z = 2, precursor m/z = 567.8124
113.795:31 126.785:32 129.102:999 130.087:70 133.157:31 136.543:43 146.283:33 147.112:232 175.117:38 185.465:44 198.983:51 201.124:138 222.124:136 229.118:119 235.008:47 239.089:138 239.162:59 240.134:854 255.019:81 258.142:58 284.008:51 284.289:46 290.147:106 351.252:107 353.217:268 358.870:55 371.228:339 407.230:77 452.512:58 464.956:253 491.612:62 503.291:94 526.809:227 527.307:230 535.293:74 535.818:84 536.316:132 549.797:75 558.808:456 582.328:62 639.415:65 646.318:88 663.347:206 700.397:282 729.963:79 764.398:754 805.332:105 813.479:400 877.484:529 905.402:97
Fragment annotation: y1 +K = 147.112; y3 +M[Oxidation]I = 407.230; y4 +Q = 535.293; y5 +Q = 663.347; y6 +T = 764.398; y7 +L = 877.484; y8^2+ +K = 503.291; b2 +EK = 258.142; b3 +L = 371.228; y1-H2O = 129.102; y1-NH3 = 130.087; y5-NH3 = 646.318; y6-CH4SO = 700.397; y7-CH4SO = 813.479; b2-H2O = 240.134; b3-H2O = 353.217; b5-H2O = 582.328; precursor-H2O^2+ = 558.808
Candidate: EKLTQQM[Oxidation]IK - 99%
PTMs: oxidation on M7
Elemental formula: C48H87N13O16S
Error: -1.1 ppm
Source protein: Rho-associated protein kinase 2 (ROCK2, O75116)
Order not shown by the fragments: M7-I8

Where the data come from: Organism: Homo sapiens. Cleavage enzyme: trypsin. These are HCD spectra.